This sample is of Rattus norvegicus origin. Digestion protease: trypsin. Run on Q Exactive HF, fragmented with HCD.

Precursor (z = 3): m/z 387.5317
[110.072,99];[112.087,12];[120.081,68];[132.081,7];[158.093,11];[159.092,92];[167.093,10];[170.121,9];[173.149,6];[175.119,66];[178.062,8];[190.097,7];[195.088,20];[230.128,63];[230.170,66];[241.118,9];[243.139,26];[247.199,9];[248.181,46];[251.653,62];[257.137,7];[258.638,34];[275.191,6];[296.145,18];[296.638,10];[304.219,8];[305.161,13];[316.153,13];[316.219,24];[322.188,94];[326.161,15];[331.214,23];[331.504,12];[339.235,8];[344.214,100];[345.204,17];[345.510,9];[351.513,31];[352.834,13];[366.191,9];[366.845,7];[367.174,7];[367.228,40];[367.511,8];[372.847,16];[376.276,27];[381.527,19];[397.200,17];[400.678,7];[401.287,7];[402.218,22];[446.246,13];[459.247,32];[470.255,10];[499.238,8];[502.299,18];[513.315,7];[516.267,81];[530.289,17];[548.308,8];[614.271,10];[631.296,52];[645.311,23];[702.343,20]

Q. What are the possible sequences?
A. (+229.16)-DNWGHFR (99%)

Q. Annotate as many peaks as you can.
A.
- 110.072: imm(H)
- 322.188: y2
- 159.092: imm(W)
- 516.267: y4
- 120.081: imm(F)
- 175.119: y1
- 230.170: tag ion
- 230.128: y3 2+
- 258.638: y4 2+
- 459.247: b2
- 645.311: b3
- 195.088: internal GH
- 702.343: b4
- 381.527: precursor-H2O 3+
- 345.204: b1
- 305.161: y2-NH3
- 112.087: imm(R-NH3)
- 158.093: y1-NH3
- 167.093: internal GH-CO
- 499.238: y4-NH3

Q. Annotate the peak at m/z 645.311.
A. It is b3 at m/z 645.311: the first 3 residues (DNW), charge 1+.

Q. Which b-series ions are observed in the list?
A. b1, b2, b3 and b4.

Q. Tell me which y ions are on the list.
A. y1, y2, y3 and y4.